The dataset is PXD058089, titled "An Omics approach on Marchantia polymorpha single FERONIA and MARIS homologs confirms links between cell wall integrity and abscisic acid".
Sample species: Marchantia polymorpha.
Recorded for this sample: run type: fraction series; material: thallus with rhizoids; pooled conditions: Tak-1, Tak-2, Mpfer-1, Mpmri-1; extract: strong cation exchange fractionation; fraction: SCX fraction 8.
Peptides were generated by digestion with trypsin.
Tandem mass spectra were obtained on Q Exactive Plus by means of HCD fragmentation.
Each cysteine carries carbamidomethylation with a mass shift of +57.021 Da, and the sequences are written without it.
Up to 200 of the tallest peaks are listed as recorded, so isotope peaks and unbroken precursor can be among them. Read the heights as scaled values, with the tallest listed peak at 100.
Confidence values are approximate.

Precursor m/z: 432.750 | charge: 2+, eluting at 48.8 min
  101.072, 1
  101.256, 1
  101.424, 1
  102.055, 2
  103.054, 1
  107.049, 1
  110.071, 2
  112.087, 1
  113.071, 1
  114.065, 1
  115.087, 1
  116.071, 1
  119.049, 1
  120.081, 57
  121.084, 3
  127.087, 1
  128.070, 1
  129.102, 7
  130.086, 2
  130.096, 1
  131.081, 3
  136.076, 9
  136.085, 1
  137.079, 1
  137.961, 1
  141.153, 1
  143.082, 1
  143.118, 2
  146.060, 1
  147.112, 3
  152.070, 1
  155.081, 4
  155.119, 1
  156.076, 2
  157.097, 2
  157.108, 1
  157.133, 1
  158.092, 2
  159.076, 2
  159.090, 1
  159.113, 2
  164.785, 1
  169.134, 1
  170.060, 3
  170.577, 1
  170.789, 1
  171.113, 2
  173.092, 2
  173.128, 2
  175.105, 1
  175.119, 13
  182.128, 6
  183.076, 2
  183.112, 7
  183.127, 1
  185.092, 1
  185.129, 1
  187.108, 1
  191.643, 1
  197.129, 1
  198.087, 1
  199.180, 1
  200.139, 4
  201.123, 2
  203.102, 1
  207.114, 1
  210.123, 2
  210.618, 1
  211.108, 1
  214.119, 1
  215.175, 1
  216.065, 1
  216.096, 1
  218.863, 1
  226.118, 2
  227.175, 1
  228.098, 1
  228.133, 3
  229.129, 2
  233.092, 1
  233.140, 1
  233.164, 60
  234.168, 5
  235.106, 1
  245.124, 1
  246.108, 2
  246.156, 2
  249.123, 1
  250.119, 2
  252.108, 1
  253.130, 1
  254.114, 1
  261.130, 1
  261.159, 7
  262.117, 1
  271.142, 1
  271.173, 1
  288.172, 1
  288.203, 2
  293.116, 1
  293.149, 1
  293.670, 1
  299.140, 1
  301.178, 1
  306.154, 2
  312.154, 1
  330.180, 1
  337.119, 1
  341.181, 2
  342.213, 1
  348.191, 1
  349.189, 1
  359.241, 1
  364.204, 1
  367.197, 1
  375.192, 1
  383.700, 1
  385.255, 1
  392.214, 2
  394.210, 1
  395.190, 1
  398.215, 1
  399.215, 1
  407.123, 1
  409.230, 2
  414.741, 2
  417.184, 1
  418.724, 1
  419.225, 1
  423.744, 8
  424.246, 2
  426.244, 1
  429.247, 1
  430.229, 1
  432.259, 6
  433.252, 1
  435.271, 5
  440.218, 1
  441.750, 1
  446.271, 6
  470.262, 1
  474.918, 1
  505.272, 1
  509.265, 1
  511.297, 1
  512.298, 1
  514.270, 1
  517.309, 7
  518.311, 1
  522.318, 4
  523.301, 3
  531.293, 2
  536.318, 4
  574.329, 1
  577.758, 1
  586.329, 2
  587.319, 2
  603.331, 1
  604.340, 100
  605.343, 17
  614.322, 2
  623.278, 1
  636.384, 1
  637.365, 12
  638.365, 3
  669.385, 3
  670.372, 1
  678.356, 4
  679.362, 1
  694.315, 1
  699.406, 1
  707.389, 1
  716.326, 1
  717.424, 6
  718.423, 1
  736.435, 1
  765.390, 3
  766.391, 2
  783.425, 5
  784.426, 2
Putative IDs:
1. FISASLAR 0.99
Monoisotopic mass: 863.4865 Da
Matched intensity: 60%
Bonds covered: 7 of 7
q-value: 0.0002
Precursor neutral mass: 863.485 Da
Order not shown by the fragments: none
Peaks accounted for: y(1) (175.119) | y(2) (246.156) | y(3) (359.241) | y(4) (446.271) | y(5) (517.309) | y(6) (604.340) | y(7) (717.424) | b(2) (261.159) | b(3) (348.191) | y(1)-18 (157.108) | y(1)-17 (158.092) | y(2)-17 (229.129) | y(3)-17 (342.213) | y(4)-17 (429.247) | y(6)-18 (586.329) | y(6)-17 (587.319) | y(6)-18^2 (293.670) | b(3)-18 (330.180) | a(2) (233.164) | p-18^2 (423.744) | internal SA-28 (131.081) | internal LA-28 (157.133) | internal SA (159.076) | internal IS-28 (173.128) | internal IS-18 (183.112) | internal LA (185.129) | internal IS (201.123) | internal SAS-18 (228.098) | internal SAS (246.108) | immonium R-17 (112.087) | immonium F (120.081) | immonium F 13C (121.084) | a(2) 13C (234.168) | p-18^2 13C (424.246) | y(5) 13C (518.311) | y(6) 13C (605.343) | y(7) 13C (718.423)